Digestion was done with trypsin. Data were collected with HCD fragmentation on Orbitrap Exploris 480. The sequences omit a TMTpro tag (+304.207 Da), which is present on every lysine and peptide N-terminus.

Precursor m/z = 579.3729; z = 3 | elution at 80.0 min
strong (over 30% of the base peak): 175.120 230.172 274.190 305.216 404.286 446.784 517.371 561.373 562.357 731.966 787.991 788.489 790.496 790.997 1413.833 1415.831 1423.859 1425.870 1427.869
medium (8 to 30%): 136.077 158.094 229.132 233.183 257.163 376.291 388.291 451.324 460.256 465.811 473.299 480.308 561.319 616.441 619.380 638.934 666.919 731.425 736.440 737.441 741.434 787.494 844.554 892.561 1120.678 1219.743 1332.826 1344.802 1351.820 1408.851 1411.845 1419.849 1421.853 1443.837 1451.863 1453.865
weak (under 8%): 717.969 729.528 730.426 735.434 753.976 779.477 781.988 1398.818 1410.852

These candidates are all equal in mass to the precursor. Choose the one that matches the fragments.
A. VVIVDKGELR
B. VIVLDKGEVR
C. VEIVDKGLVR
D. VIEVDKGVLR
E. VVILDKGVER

Option B: VIVLDKGEVR.

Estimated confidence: 99%
Identified fragments:
158.094	y1-NH3
175.120	y1
257.163	y2-NH3
274.190	y2
305.216	cleaved tag
376.291	a1
404.286	b1
446.784	y5++
460.256	y4
517.371	b2
616.441	b3
619.380	int(KGE)
638.934	b6++
666.919	y9++
729.528	b4
731.966	b8++
844.554	b5
892.561	y5
1120.678	y7
1219.743	y8
1332.826	y9